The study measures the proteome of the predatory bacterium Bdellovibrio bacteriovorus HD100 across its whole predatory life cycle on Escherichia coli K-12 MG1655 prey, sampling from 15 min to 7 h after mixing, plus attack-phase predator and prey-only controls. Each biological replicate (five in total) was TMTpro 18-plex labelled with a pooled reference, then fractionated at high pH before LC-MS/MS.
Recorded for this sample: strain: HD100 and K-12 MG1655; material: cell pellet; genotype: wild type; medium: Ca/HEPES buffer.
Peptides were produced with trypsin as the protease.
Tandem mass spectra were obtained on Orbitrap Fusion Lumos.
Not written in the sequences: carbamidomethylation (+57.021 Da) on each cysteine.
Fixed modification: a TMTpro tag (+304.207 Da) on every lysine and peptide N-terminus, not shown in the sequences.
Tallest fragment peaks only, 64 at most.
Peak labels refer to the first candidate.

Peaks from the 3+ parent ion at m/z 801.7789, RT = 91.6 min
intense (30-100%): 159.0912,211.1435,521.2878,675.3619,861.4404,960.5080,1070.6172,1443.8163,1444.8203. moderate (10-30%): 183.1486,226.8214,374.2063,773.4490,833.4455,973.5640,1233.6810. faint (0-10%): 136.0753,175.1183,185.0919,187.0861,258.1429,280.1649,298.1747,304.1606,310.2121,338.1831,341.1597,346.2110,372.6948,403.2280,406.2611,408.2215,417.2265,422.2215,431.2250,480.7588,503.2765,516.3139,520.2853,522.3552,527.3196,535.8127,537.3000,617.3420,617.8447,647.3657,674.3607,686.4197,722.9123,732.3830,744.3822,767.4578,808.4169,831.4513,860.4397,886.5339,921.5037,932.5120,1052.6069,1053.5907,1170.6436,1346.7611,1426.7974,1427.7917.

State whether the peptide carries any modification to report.
Nope.

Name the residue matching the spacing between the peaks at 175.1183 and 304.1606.
The spacing comes out at 129.0423. That corresponds to glutamate (E), residue mass 129.0426.

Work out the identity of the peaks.
175.1183 [y1] | 304.1606 [y2] | 403.2280 [y3] | 516.3139 [y4] | 686.4197 [y6] | 773.4490 [y7] | 886.5339 [y8] | 973.5640 [y9] | 1070.6172 [y10] | 535.8127 [y10++] | 1233.6810 [y11] | 617.3420 [y11++] | 1346.7611 [y12] | 1443.8163 [y13] | 406.2611 [b1] | 521.2878 [b2] | 675.3619 [b4] | 861.4404 [b5] | 960.5080 [b6] | 1170.6436 [b8] | 1052.6069 [y10-H2O] | 1053.5907 [y10-NH3] | 1426.7974 [y13-NH3] | 503.2765 [b2-H2O] | 647.3657 [a4] | 833.4455 [a5] | 932.5120 [a6] | 183.1486 [int(PL-CO)] | 185.0919 [int(PS)] | 211.1435 [int(PL)] | 258.1429 [int(ISG)] | 280.1649 [int(PSI-H2O)] | 298.1747 [int(PSI)] | 310.2121 [int(VPL)] | 341.1597 [int(PGW)] | 374.2063 [int(PLY)] | 136.0753 [Y immonium] | 159.0912 [W immonium] | 617.8447 [y11++ M+1] | 1427.7917 [y13-NH3 M+1] | 1444.8203 [y13 M+1]

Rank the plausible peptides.
TDPGWVPLYPSISGLLVER - high

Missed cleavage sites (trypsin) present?
No missed cleavages.

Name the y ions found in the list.
y1, y2, y3, y4, y6, y7, y8, y9, y10, y11, y12 and y13.

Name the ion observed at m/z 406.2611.
m/z 406.2611 is identified as b1, representing the first residue (T), charge 1+.

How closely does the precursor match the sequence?
The calculated m/z is 801.7796, so the error is -0.9 ppm.